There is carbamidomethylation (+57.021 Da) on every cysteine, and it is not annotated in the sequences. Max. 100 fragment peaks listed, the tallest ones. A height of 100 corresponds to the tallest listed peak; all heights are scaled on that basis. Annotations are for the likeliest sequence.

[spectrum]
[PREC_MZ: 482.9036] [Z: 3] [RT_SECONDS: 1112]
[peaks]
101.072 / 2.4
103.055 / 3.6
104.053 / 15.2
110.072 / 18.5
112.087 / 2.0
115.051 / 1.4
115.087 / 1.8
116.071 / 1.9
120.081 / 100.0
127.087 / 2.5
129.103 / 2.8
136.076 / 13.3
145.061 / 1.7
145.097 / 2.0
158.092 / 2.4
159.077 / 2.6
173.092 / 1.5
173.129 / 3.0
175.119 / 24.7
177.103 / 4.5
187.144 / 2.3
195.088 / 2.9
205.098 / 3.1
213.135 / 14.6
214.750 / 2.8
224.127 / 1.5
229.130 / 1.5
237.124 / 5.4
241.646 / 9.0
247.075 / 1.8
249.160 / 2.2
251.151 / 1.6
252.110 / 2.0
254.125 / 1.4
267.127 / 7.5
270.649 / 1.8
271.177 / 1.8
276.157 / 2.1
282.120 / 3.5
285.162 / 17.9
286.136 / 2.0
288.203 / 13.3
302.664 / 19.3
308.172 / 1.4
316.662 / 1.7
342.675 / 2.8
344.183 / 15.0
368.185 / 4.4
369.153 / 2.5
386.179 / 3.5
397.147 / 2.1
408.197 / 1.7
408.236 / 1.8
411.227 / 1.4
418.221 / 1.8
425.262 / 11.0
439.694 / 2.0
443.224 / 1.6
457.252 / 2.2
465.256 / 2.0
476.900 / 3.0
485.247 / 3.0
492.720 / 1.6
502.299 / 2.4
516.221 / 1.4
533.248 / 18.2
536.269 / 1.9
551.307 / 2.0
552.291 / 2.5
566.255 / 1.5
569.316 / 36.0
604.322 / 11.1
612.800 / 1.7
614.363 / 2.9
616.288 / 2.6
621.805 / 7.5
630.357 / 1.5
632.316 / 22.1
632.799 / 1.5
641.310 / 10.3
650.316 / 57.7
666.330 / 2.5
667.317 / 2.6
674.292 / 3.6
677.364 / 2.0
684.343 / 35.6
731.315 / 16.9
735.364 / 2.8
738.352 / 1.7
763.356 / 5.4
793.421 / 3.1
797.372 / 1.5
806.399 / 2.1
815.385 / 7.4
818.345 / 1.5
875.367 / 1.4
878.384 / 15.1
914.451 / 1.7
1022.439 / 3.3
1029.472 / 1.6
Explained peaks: 104.05 imm(M); 110.07 imm(H); 112.09 imm(R-17); 115.05 int(GG); 120.08 imm(F); 145.06 int(SG); 158.09 y1-17; 175.12 y1; 177.10 a2; 195.09 int(GH); 205.10 b2; 213.14 y3(2+); 241.65 y4(2+); 247.08 int(MD); 251.15 int(HL); 267.13 b5(2+); 271.18 y2-17; 276.16 y5-18(2+); 282.12 int(SGH); 285.16 y5(2+); 288.20 y2; 308.17 int(GHL); 316.66 b6(2+); 342.68 y6(2+); 386.18 int(GGRD); 397.15 int(DSGH); 408.20 y7(2+); 408.24 y3-17; 418.22 b4; 425.26 y3; 439.69 b8(2+); 465.26 y4-17; 476.90 p-18(3+); 516.22 b5-17; 533.25 b5; 551.31 y5-18; 552.29 y5-17; 569.32 y5; 604.32 a6; 612.80 y11-18(2+); 621.81 y11(2+); 632.32 b6; 641.31 y12-18(2+); 650.32 y12(2+); 666.33 y6-18; 667.32 y6-17; 684.34 y6; 735.36 a7; 763.36 b7; 797.37 y7-18; 815.39 y7; 878.38 b8; 914.45 y8; 1022.44 b10; 1029.47 y9
Suggested sequence: FGGRDVMDSGHLR
P(correct): 99%
Close rivals: nothing close
Formula: C60H95N21O19S
Mass error: +3.9 ppm
Share of listed intensity explained: 77%
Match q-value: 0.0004
Organism: Candidatus Nitrospira
Order taken from the database: G3-R4

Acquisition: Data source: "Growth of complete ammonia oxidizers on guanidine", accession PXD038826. Species sampled: Candidatus Nitrospira inopinata. Proteins were proteolysed with trypsin. Acquisition details: instrument Q Exactive HF, fragmentation HCD.